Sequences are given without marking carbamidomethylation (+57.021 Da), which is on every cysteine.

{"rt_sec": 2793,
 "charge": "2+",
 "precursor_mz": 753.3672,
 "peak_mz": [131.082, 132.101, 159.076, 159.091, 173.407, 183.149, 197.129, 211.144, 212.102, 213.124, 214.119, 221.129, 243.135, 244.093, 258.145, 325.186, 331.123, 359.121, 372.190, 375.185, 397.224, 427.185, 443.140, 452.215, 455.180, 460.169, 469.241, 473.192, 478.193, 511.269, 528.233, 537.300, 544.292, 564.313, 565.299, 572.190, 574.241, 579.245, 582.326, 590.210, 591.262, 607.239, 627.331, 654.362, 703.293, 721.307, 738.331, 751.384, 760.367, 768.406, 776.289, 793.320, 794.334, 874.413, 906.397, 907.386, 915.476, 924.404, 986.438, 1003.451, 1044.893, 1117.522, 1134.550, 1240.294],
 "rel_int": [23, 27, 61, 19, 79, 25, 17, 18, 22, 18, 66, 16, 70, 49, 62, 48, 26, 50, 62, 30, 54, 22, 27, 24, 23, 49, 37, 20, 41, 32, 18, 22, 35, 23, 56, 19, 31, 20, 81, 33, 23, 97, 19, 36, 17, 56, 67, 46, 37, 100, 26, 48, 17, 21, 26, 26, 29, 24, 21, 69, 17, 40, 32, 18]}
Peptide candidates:
1) SAVNPLWFTDNEL (confidence 0.99)
Modified residues: none
Chemical formula: C69H100N16O22
Theoretical neutral mass: 1504.7198 Da
Precursor error: +0.0 ppm
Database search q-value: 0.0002
Taxon: Ferrimicrobium acidiphilum
Observed mass: 1504.720 Da
Fragment matches: 132.101 = y1 +L, 375.185 = y3 +NE, 591.262 = y5 +TD, 738.331 = y6 +F, 924.404 = y7 +W, 1134.550 = y9 +PL, 159.076 = b2 +SA, 258.145 = b3 +V, 372.190 = b4 +N, 469.241 = b5 +P, 582.326 = b6 +L, 768.406 = b7 +W, 915.476 = b8 +F, 243.135 = y2-H2O, 473.192 = y4-NH3, 574.241 = y5-NH3, 721.307 = y6-NH3, 906.397 = y7-H2O, 907.386 = y7-NH3, 1117.522 = y9-NH3, 452.215 = b5-NH3, 564.313 = b6-H2O, 565.299 = b6-NH3, 751.384 = b7-NH3, 131.082 = a2, 183.149 = int(PL-CO), 211.144 = int(PL), 212.102 = int(NP), 214.119 = int(VN), 244.093 = int(NE), 325.186 = int(NPL), 331.123 = int(TDN), 359.121 = int(DNE), 397.224 = int(PLW), 460.169 = int(TDNE), 478.193 = int(FTDN), 511.269 = int(NPLW), 544.292 = int(PLWF), 760.367 = int(PLWFTD), 159.091 = imm(W)

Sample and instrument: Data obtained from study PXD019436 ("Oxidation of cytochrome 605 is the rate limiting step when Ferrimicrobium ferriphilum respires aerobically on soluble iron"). The sample analysed here came from Ferrimicrobium acidiphilum DSM 19497. Recorded for this sample: strain: DSM 19497; material: cells. Enzyme: trypsin. The instrument was Orbitrap Fusion, and the fragmentation method was HCD.